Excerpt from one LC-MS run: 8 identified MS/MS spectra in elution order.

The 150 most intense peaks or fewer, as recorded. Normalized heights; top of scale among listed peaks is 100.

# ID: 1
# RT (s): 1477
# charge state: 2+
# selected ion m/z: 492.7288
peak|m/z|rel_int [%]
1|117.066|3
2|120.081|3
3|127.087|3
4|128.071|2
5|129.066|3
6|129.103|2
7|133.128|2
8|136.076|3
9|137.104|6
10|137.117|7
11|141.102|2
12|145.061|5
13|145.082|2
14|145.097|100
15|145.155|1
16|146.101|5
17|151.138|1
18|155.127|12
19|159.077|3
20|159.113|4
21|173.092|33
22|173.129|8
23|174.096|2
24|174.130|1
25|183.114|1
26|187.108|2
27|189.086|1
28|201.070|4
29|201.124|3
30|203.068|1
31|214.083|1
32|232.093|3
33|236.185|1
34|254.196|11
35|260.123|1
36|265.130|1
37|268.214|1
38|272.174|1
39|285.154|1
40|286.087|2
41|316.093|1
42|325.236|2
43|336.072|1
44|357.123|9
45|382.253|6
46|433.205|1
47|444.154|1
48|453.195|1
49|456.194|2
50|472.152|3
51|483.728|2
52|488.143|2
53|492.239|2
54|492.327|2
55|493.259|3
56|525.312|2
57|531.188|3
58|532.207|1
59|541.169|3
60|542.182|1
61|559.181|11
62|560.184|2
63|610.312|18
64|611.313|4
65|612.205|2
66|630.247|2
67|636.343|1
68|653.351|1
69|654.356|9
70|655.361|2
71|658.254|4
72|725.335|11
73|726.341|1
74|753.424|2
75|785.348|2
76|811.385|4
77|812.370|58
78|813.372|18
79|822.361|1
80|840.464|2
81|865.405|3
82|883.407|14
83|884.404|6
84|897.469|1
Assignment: TASDC[+125.0477]GAVK[+8.0142] [high]
Organism: Homo sapiens
Peak identities:
y1 +K[+8.0142] 155.127
y2 +V 254.196
y3 +A 325.236
y4 +G 382.253
y5 +C[+125.0477] 610.312
y6 +D 725.335
y7 +S 812.370
y8 +A 883.407
b2 +TA 173.092
b3 +S 260.123
y1-H2O 137.117
y2-H2O 236.185
y8-H2O 865.405
y8-H2O^2 433.205
a2 145.097
parent-H2O^2 483.728
internal-GA 129.066
internal-AS 159.077
internal-SD 203.068
internal-C[+125.0477]G 286.087
internal-C[+125.0477]GA 357.123
internal-C[+125.0477]GAV 456.194
internal-DC[+125.0477]GA 472.152
internal-SDC[+125.0477]G 488.143
a2 M+1 146.101
b2 M+1 174.096
y5 M+1 611.313
y6 M+1 726.341
y7 M+1 813.372
y8 M+1 884.404

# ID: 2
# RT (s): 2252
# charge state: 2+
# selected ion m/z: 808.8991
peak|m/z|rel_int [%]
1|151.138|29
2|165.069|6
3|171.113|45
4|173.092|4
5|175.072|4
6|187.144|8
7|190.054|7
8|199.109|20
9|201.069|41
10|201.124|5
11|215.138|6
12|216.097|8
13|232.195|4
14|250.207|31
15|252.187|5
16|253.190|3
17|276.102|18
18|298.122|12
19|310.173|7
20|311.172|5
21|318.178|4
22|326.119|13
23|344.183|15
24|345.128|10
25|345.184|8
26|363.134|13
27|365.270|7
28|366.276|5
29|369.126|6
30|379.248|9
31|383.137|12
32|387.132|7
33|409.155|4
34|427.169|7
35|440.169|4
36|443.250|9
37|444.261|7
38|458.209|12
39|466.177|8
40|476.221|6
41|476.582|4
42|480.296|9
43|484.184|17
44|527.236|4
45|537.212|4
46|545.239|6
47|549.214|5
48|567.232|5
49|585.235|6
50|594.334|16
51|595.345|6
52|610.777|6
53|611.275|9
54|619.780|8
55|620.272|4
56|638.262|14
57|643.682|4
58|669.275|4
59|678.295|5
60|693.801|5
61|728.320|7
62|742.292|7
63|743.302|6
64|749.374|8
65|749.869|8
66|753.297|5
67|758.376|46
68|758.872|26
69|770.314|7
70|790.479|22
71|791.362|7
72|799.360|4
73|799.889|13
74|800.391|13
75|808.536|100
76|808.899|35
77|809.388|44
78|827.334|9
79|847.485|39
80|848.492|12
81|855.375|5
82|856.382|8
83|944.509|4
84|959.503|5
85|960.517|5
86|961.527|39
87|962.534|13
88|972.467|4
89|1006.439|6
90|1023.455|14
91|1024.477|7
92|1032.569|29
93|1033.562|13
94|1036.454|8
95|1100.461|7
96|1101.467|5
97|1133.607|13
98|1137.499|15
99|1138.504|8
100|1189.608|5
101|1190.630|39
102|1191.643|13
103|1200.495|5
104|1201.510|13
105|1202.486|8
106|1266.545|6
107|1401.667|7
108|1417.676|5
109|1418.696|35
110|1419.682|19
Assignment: TPC[+125.0477]GTANGPVNTEVK[+4.0251] [high]
Organism: Homo sapiens
Peak identities:
y1 +K[+4.0251] 151.138
y2 +V 250.207
y3 +E 379.248
y4 +T 480.296
y5 +N 594.334
y8 +GPV 847.485
y9 +N 961.527
y10 +A 1032.569
y11 +T 1133.607
y12 +G 1190.630
y13 +C[+125.0477] 1418.696
y14^2 +P 758.376
b2 +TP 199.109
b3 +C[+125.0477] 427.169
b4 +G 484.184
b5 +T 585.235
b7 +AN 770.314
b8 +G 827.334
b10 +PV 1023.455
b11 +N 1137.499
y2-H2O 232.195
y9-NH3 944.509
y13-NH3 1401.667
y14-H2O^2 749.374
b3-H2O 409.155
b4-H2O 466.177
b5-H2O 567.232
b6-H2O 638.262
b7-NH3 753.297
b10-NH3 1006.439
a2 171.113
parent-H2O^2 799.889
parent^2 808.899
internal-TA 173.092
internal-NT 216.097
internal-PC[+125.0477]-CO 298.122
internal-PVN 311.172
internal-PC[+125.0477] 326.119
internal-PC[+125.0477]G 383.137
internal-C[+125.0477]GT 387.132
y14^2 M+1 758.872
parent-H2O^2 M+1 800.391
y8 M+1 848.492
y9 M+1 962.534
b11 M+1 1138.504
y12 M+1 1191.643

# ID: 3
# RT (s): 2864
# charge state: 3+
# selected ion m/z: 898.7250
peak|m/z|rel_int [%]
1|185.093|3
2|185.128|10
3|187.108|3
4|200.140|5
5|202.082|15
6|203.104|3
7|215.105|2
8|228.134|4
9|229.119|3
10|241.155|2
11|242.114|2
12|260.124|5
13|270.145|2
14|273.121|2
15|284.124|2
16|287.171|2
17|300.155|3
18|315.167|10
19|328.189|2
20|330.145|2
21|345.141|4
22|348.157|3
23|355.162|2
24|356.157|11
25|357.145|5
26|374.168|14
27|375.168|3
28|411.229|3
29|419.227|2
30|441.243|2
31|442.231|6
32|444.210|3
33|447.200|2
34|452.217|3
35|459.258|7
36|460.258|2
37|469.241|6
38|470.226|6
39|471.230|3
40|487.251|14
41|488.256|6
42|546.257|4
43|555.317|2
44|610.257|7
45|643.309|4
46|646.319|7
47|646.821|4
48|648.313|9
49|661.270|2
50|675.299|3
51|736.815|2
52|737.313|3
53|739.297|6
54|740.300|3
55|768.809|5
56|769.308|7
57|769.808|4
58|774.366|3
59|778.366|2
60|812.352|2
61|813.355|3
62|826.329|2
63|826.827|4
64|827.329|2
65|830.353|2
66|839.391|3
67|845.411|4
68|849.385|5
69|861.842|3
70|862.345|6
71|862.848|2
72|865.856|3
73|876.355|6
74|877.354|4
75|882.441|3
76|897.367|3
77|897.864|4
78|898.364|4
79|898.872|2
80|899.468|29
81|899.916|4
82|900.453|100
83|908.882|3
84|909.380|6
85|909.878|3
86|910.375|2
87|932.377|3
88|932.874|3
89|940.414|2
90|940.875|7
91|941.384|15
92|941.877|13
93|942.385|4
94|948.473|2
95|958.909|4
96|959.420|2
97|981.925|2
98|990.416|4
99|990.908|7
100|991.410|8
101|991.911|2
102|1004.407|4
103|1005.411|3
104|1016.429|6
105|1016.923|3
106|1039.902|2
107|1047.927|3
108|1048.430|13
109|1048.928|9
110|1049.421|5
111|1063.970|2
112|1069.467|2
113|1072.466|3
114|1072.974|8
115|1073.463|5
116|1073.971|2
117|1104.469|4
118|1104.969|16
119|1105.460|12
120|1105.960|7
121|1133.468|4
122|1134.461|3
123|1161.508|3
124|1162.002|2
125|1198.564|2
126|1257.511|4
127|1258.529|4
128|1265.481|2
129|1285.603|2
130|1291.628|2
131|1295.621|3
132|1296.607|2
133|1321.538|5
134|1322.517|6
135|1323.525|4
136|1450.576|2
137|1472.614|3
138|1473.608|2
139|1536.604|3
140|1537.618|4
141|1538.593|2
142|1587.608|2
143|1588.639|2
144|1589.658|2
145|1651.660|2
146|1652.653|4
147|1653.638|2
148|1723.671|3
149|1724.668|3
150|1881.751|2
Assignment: TASNIIDVSAADSQGMEQHEYM(ox)DR(+10) [very high]
Mass error: -1.5 ppm; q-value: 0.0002; Organism: Homo sapiens
Peak identities:
y1 +R(+10) 185.128
y2 +D 300.155
y4 +YM(ox) 610.257
y5 +E 739.297
y6 +H 876.355
y7 +Q 1004.407
y8 +E 1133.468
y10^2 +GM 661.270
y12 +SQ 1536.604
y12^2 768.809
y13 +D 1651.660
y13^2 826.329
y14^2 +A 861.842
y16^2 +SA 940.875
y17^2 +V 990.416
y18^2 +D 1047.927
y19^2 +I 1104.469
y21^3 +NI 812.352
b3 +TAS 260.124
b4 +N 374.168
b5 +I 487.251
y4-CH4SO 546.257
y5-CH4SO 675.299
y7-CH4SO 940.414
y8-CH4SO 1069.467
y12-CH4SO 1472.614
y12-CH4SO^2 736.815
y16-CH4SO^2 908.882
y19-CH4SO^2 1072.466
b3-H2O 242.114
b4-H2O 356.157
b4-NH3 357.145
b5-H2O 469.241
b5-NH3 470.226
a5 459.258
internal-ASN 273.121
internal-SNI 315.167
internal-IDV 328.189
internal-SAAD 345.141
b4 M+1 375.168
a5 M+1 460.258
b5-NH3 M+1 471.230
b5 M+1 488.256
y12-CH4SO^2 M+1 737.313
y5 M+1 740.300
y12^2 M+1 769.308
y12^2 M+2 769.808
y13^2 M+1 826.827
y13^2 M+2 827.329
y14^2 M+1 862.345
y14^2 M+2 862.848
y6 M+1 877.354
y16-CH4SO^2 M+1 909.380
y16-CH4SO^2 M+2 909.878
y16-CH4SO^2 M+3 910.375
y16^2 M+1 941.384
y7 M+1 1005.411
y19-CH4SO^2 M+1 1072.974
y12-CH4SO M+1 1473.608
y12 M+1 1537.618
y13 M+1 1652.653

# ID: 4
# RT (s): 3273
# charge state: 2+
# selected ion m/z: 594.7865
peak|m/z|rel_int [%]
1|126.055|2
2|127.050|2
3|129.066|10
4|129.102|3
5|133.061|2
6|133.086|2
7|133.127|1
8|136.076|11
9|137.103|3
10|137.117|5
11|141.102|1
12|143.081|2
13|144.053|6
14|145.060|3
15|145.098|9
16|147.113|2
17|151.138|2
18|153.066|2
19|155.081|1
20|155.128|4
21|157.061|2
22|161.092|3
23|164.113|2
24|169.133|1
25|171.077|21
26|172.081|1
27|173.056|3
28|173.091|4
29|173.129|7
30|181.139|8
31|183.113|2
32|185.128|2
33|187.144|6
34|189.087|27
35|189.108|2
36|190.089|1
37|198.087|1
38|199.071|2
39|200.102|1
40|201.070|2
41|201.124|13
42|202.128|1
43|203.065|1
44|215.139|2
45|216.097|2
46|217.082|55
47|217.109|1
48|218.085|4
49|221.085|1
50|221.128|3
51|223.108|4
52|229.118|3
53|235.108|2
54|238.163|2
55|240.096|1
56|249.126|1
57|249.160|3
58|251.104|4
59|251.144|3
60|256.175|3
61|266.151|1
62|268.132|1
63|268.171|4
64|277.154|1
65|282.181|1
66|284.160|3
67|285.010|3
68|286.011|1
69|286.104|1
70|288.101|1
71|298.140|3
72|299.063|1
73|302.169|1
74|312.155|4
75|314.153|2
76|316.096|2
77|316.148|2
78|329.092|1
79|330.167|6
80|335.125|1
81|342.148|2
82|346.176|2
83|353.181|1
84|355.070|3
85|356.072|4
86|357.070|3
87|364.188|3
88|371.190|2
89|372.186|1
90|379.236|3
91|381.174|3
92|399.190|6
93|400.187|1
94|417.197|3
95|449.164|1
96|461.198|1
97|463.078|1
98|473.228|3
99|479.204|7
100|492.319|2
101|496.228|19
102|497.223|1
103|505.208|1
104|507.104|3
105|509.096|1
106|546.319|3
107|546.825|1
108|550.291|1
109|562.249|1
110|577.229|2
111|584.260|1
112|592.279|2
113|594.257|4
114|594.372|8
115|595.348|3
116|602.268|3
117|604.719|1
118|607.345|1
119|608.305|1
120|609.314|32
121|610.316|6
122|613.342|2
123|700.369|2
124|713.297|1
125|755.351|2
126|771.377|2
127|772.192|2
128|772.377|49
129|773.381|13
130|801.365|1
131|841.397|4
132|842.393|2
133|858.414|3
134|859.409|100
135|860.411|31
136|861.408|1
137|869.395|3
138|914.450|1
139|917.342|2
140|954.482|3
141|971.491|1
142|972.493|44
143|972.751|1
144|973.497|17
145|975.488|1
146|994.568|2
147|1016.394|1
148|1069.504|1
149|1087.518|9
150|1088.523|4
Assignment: TDLSYLC[+125.0477]SR[+6.0201] [high]
Organism: Homo sapiens
Peak identities:
y1 +R[+6.0201] 181.139
y2 +S 268.171
y3 +C[+125.0477] 496.228
y4 +L 609.314
y5 +Y 772.377
y6 +S 859.409
y7 +L 972.493
y8 +D 1087.518
b2 +TD 217.082
b3 +L 330.167
b4 +S 417.197
y1-NH3 164.113
y2-NH3 251.144
y3-NH3 479.204
y5-NH3 755.351
y6-H2O 841.397
y7-H2O 954.482
y8-H2O 1069.504
b2-H2O 199.071
b3-H2O 312.155
b4-H2O 399.190
b5-H2O 562.249
a2 189.087
a3 302.169
internal-LS-CO 173.129
internal-LS-H2O 183.113
internal-LS 201.124
internal-SY-CO 223.108
internal-DL 229.118
internal-YL-CO 249.160
internal-SY 251.104
internal-YL 277.154
internal-C[+125.0477]S-CO 288.101
internal-DLS-H2O 298.140
internal-LC[+125.0477]-CO 314.153
internal-C[+125.0477]S 316.096
internal-DLS 316.148
internal-LC[+125.0477] 342.148
internal-LSY-H2O 346.176
internal-LSY 364.188
internal-YLC[+125.0477] 505.208
imm. Y 136.076
a2 M+1 190.089
internal-LS M+1 202.128
b2 M+1 218.085
y4 M+1 610.316
y5 M+1 773.381
y6-H2O M+1 842.393
y6 M+1 860.411
y6 M+2 861.408
y7 M+1 973.497
y8 M+1 1088.523

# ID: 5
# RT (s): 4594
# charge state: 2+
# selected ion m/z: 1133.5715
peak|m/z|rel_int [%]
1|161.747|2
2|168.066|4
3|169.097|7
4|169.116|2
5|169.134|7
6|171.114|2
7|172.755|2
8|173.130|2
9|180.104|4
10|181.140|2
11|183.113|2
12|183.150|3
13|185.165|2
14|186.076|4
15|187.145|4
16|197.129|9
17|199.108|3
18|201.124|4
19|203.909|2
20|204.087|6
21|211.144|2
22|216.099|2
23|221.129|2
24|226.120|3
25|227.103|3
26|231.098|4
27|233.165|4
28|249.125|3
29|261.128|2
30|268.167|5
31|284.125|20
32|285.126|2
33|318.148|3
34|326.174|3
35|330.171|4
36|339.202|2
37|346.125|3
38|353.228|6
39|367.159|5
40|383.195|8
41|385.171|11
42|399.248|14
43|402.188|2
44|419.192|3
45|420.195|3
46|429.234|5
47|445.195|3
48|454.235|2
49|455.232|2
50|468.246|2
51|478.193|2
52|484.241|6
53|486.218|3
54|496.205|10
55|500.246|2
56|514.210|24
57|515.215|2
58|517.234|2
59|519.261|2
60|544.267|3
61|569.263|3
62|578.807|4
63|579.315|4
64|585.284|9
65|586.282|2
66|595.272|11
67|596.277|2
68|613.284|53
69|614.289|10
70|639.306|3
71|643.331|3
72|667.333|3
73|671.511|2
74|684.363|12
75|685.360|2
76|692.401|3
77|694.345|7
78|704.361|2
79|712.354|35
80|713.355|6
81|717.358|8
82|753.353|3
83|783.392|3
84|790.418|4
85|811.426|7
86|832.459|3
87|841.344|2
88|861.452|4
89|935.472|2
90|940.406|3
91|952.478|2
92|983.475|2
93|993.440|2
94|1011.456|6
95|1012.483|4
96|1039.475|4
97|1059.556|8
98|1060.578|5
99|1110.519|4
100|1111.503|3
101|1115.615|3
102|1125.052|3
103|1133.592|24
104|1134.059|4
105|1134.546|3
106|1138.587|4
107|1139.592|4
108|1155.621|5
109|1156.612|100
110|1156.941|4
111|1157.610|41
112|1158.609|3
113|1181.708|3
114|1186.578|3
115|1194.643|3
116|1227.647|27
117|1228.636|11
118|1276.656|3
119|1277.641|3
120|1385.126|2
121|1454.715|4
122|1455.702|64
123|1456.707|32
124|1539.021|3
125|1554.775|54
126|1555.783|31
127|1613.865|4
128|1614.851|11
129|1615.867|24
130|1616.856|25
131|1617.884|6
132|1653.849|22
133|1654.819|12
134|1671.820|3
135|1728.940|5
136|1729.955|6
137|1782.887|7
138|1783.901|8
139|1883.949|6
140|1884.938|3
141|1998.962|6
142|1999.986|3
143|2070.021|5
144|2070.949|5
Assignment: VPADTEVVC[+125.0477]APPTAYIDFAR[+6.0201] [high]
Organism: Homo sapiens
Peak identities:
y1 +R[+6.0201] 181.140
y3 +FA 399.248
y6 +YID 790.418
y7 +A 861.452
y9 +PT 1059.556
y10 +P 1156.612
y10^2 578.807
y11 +A 1227.647
y12 +C[+125.0477] 1455.702
y13 +V 1554.775
y14 +V 1653.849
y15 +E 1782.887
y16 +T 1883.949
y17 +D 1998.962
y18 +A 2070.021
b2 +VP 197.129
b3 +A 268.167
b4 +D 383.195
b5 +T 484.241
b6 +E 613.284
b7 +V 712.354
b8 +V 811.426
b9 +C[+125.0477] 1039.475
b10 +A 1110.519
y10-H2O 1138.587
b6-H2O 595.272
b7-H2O 694.345
a2 169.134
parent-NH3^2 1125.052
internal-PA 169.097
internal-PT-CO 171.114
internal-PT 199.108
internal-TE 231.098
internal-PAD 284.125
internal-DTE 346.125
internal-PADT 385.171
internal-TEVV 429.234
internal-DTEV 445.195
internal-PAD M+1 285.126
b6-H2O M+1 596.277
b6 M+1 614.289
b7 M+1 713.355
y10-H2O M+1 1139.592
y10 M+1 1157.610
y10 M+2 1158.609
y12 M+1 1456.707
y13 M+1 1555.783
y15 M+1 1783.901
y16 M+1 1884.938

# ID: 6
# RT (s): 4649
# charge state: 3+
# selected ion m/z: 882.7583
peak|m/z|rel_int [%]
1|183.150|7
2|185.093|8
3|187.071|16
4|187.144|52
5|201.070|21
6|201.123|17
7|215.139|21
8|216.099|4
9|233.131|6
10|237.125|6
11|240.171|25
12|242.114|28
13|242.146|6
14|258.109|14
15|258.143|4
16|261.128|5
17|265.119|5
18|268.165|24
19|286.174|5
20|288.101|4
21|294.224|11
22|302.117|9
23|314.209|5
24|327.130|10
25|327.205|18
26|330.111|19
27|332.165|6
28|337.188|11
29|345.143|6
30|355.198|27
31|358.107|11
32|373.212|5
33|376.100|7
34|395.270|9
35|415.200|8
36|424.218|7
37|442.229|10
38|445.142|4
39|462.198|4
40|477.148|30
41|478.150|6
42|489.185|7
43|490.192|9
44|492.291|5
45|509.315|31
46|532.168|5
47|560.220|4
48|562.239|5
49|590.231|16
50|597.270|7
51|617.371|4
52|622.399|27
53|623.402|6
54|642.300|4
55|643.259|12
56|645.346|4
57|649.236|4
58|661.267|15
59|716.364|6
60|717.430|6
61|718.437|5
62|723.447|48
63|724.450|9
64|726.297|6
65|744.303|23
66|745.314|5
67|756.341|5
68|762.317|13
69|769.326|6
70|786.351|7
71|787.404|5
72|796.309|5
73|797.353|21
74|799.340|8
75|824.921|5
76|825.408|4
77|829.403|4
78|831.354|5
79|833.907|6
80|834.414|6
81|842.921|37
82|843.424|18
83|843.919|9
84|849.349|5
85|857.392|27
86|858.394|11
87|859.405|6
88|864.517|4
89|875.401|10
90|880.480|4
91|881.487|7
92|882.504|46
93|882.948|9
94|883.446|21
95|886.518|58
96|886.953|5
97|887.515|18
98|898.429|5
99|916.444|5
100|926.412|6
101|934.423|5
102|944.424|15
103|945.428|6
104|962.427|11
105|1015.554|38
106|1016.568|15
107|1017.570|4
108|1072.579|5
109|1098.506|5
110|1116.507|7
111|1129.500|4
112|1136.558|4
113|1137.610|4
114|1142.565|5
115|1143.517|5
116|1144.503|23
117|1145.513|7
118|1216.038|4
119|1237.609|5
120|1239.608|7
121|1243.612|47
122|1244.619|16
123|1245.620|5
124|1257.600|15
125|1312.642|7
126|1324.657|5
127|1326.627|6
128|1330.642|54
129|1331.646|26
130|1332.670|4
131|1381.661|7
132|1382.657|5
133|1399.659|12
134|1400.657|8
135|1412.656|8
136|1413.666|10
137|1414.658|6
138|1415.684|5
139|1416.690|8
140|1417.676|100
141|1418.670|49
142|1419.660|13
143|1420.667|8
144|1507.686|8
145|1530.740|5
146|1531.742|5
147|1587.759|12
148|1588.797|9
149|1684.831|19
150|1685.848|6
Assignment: TC[+125.0477]M[+15.9949]IATISPGISSC[+125.0477]EYTLNTLR[+6.0201] [high]
Organism: Homo sapiens
Peak identities:
y2 +LR[+6.0201] 294.224
y3 +T 395.270
y4 +N 509.315
y5 +L 622.399
y6 +T 723.447
y7 +Y 886.518
y8 +E 1015.554
y9 +C[+125.0477] 1243.612
y10 +S 1330.642
y11 +S 1417.676
y14 +PGI 1684.831
y14^2 842.921
b2 +TC[+125.0477] 330.111
b3 +M[+15.9949] 477.148
b4 +I 590.231
b5 +A 661.267
b6 +T 762.317
b7 +I 875.401
b8 +S 962.427
b10 +PG 1116.507
y4-NH3 492.291
y10-H2O 1312.642
y11-H2O 1399.659
y14-H2O^2 833.907
b5-CH4SO 597.270
b5-H2O 643.259
b6-H2O 744.303
b7-H2O 857.392
b8-CH4SO 898.429
b8-H2O 944.424
b10-H2O 1098.506
a2 302.117
a4 562.239
internal-SP 185.093
internal-TI-CO 187.144
internal-IS 201.123
internal-TI 215.139
internal-NT 216.099
internal-M[+15.9949]I-CO 233.131
internal-YT-CO 237.125
internal-SPG 242.114
internal-GIS 258.143
internal-M[+15.9949]I 261.128
internal-YT 265.119
internal-PGI 268.165
internal-IAT 286.174
internal-M[+15.9949]IA 332.165
internal-ISPG 355.198
internal-C[+125.0477]E 358.107
internal-ATIS 373.212
internal-C[+125.0477]M[+15.9949] 376.100
internal-PGISS 442.229
internal-SC[+125.0477]E 445.142
internal-C[+125.0477]M[+15.9949]I 489.185
internal-SSC[+125.0477]E 532.168
internal-C[+125.0477]M[+15.9949]IA 560.220
b3 M+1 478.150
y5 M+1 623.402
y6 M+1 724.450
y14-H2O^2 M+1 834.414
y14^2 M+1 843.424
y14^2 M+2 843.919
b7-H2O M+1 858.394
y7 M+1 887.515
b8-H2O M+1 945.428
y9 M+1 1244.619
y9 M+2 1245.620
y10 M+1 1331.646
y11-H2O M+1 1400.657
y11 M+1 1418.670
y14 M+1 1685.848

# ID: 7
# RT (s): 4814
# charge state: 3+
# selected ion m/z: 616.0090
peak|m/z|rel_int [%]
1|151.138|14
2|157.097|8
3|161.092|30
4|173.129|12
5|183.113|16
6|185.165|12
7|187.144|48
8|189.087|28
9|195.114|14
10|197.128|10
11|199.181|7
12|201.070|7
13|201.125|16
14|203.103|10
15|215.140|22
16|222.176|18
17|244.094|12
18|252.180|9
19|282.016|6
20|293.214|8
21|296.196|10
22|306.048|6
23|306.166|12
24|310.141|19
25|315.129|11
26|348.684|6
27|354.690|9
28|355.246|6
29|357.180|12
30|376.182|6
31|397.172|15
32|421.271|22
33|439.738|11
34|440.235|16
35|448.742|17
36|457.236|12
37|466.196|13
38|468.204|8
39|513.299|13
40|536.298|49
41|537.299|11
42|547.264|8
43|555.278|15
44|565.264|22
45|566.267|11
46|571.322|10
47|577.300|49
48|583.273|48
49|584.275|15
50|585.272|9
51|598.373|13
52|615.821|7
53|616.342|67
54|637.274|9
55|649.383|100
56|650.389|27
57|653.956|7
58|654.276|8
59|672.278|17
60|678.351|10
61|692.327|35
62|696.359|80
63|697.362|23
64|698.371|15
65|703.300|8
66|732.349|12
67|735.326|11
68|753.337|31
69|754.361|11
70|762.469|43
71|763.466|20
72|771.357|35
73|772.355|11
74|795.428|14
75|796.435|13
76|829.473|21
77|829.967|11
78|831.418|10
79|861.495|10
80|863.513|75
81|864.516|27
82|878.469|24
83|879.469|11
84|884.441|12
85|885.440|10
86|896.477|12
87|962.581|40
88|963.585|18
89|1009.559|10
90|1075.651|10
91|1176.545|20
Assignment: TSPPDSSVIVTLLDQAAK(+4) [very high]
Mass error: +1.0 ppm; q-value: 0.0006; Organism: Homo sapiens
Peak identities:
y1 +K(+4) 151.138
y2 +A 222.176
y3 +A 293.214
y4 +Q 421.271
y5 +D 536.298
y6 +L 649.383
y7 +L 762.469
y8 +T 863.513
y9 +V 962.581
y10 +I 1075.651
y16^2 829.473
b2 +TS 189.087
b7 672.278
b8 +V 771.357
b9 +I 884.441
b7-H2O 654.276
b8-H2O 753.337
a2 161.092
internal-PPD 310.141
internal-DQA 315.129
internal-LDQ 357.180
internal-SPPD 397.172
internal-PPDSSV 583.273
y5 M+1 537.299
internal-PPDSSV M+1 584.275
y6 M+1 650.389
y7 M+1 763.466
b8 M+1 772.355
y8 M+1 864.516
b9 M+1 885.440
y9 M+1 963.585

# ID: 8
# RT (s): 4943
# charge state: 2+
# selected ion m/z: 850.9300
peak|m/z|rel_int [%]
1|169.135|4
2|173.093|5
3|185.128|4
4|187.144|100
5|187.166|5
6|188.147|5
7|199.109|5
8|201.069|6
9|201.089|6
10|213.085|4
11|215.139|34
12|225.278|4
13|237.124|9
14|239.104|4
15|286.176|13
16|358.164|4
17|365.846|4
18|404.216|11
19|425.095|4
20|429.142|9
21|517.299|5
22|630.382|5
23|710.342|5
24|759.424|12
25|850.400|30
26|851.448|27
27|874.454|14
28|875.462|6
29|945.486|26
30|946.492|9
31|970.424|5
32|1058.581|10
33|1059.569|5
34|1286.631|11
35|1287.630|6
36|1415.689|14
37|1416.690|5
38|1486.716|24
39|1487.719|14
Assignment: TIAEC[+125.0477]LADELIN[+0.9840]AAK [high]
Organism: Homo sapiens
Peak identities:
y4 404.216
y5 +I 517.299
y6 +L 630.382
y7 +E 759.424
y8 +D 874.454
y9 +A 945.486
y10 +L 1058.581
y11 +C[+125.0477] 1286.631
y12 +E 1415.689
y13 +A 1486.716
b2 +TI 215.139
b3 +A 286.176
a2 187.144
internal-AE-CO 173.093
internal-IA 185.128
internal-AE 201.089
internal-DEL 358.164
internal-AEC[+125.0477] 429.142
a2 M+1 188.147
y8 M+1 875.462
y9 M+1 946.492
y11 M+1 1287.630
y12 M+1 1416.690
y13 M+1 1487.719

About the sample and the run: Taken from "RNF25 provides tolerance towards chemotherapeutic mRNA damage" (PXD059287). Biological source: Homo sapiens. Sample details: strain: HAP1; material: cells; dose: 5 µM; time: 4 hours; extract: diGly (ubiquitin remnant) peptide enrichment. The peptides come from proteins digested with trypsin. Note that the data were acquired on Q Exactive Plus with HCD fragmentation.